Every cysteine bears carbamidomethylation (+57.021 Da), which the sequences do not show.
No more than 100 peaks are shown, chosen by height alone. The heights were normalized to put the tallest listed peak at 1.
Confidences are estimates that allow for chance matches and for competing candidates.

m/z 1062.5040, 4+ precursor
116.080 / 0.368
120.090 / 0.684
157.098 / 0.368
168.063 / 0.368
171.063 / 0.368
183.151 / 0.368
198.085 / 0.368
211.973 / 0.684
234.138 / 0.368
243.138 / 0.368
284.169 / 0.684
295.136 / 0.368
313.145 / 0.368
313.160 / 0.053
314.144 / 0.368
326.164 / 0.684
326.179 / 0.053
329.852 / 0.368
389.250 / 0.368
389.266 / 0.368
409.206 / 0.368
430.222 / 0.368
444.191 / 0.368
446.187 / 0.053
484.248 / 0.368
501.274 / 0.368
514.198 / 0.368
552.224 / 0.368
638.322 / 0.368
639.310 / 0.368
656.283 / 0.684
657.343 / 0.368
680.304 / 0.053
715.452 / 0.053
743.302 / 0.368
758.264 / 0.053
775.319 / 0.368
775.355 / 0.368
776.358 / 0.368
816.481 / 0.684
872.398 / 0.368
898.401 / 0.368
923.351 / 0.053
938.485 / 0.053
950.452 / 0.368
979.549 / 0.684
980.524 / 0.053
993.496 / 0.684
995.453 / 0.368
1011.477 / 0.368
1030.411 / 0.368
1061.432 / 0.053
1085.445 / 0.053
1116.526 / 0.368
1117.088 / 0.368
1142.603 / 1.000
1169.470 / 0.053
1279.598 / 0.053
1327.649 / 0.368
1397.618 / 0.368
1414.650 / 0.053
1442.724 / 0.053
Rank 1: TSLQANCPSSGGDNTLSPLDTQTPTNFDNAYYTNLVNKK, strong, 90%
Elemental formula: C180H280N50O67S
Error: +2.5 ppm
Bonds covered: 12 of 38
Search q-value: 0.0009
From protein: Peroxidase (PNC1_12, A0A438DZL4)
Location: 224-262
Taxon: Vitis vinifera
Order not fixed by the main ion series: T1-Q4, N6-C7, S9-D20, T21-F27, N29-A30, N34-V36, N37-K39
Interpreted peaks: y3 +NKK 389.250; y6 +NLV 715.452; y7 +T 816.481; y8 +Y 979.549; y9 +Y 1142.603; y11 +NA 1327.649; y12 +D 1442.724; y19++ 1116.526; b4 430.222; b5 +A 501.274; b7 +NC 775.355; b8 +P 872.398; y17-NH3++ 993.496; b3-H2O 284.169; b5-NH3 484.248; b11-H2O 1085.445; PTN-H2O internal 295.136; PTN internal 313.145; QAN internal 314.144; PLD internal 326.164; DTQT internal 446.187; b7 13C 776.358

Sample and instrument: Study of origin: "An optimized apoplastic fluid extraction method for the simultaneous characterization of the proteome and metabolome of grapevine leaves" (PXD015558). Sample organism: Vitis vinifera. Conditions of this sample: material: leaf apoplastic fluid; extract: apoplastic proteins, methanol/ammonium acetate precipitated, in-gel trypsin digest. For digestion, trypsin was used. Run on TripleTOF 6600.